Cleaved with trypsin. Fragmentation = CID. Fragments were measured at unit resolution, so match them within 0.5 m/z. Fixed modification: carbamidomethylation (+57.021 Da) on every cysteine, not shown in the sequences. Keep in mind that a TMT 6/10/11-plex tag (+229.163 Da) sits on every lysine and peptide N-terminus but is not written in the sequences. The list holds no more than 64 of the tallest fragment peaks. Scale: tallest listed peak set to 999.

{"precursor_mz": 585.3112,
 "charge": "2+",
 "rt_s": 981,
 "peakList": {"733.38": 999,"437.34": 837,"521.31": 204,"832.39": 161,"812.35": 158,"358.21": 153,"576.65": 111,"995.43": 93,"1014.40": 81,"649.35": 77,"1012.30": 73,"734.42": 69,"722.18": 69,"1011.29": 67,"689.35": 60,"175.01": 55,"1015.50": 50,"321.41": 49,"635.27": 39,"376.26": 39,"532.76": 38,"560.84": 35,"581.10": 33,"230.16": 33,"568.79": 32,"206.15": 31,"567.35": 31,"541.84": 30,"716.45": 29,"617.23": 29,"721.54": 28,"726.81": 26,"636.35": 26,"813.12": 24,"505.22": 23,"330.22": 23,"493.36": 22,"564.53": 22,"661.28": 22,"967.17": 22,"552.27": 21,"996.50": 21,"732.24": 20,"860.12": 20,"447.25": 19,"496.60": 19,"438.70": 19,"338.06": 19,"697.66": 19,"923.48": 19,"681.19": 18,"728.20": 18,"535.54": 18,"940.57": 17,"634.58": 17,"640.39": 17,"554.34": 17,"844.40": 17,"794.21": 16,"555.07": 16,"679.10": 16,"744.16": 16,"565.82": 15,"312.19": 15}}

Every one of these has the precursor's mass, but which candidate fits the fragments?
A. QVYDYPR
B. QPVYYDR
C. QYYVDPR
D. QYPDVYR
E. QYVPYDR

The answer is QYPDVYR, option D. Match counts for b and y ions: 4 for A, 5 for B, 6 for C, 11 for D and 6 for E.

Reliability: 99%
Fragment assignments: 175.01 is y1; 330.22 is a1; 358.21 is b1; 437.34 is y3; 493.36 is a2; 521.31 is b2; 552.27 is y4; 649.35 is y5; 733.38 is b4; 734.42 is b4 iso1; 812.35 is y6; 832.39 is b5; 995.43 is b6; 996.50 is b6 iso1